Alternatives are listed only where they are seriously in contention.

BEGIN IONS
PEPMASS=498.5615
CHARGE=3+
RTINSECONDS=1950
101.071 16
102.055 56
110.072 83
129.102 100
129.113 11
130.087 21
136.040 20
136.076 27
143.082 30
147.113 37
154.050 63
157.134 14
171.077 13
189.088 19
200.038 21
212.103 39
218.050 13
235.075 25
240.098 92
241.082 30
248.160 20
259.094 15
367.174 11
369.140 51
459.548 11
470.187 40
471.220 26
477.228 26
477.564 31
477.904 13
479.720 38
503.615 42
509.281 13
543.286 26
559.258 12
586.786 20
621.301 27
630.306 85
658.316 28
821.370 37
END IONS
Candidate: SM[Oxidation]STIHYN[Deamidated]SHATK, 0.99
Formula: C62H96N18O23S
Calculated monoisotopic mass: 1492.6616 Da
Error: +0.7 ppm
Explained intensity: 50%
Bond coverage: 8 of 12
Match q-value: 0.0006
Measured neutral mass: 1492.663 Da
Order not shown by the fragments: S1-M2, T4-I5, S9-A11
Annotated peaks:
| m/z | ion |
|---|---|
| 129.102 | y1-H2O |
| 630.306 | y11^2 |
| 110.072 | imm. H |
| 479.720 | y8^2 |
| 821.370 | y7 |
| 147.113 | y1 |
| 477.564 | parent-CH4SO^3 13C |
| 658.316 | y6 |
| 136.076 | imm. Y |
| 621.301 | y11-H2O^2 |
| 543.286 | y5 |
| 477.228 | parent-CH4SO^3 |
| 235.075 | b2 |
| 130.087 | y1-NH3 |
| 586.786 | y10^2 |
| 248.160 | y2 |
| 171.077 | b2-CH4SO |

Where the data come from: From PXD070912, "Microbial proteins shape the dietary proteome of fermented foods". The sample: material: tempeh; extract: SDS lysate, S-Trap tryptic peptides. Peptides were generated by digestion with trypsin. Spectra were acquired by HCD fragmentation; the instrument was Orbitrap Exploris 480.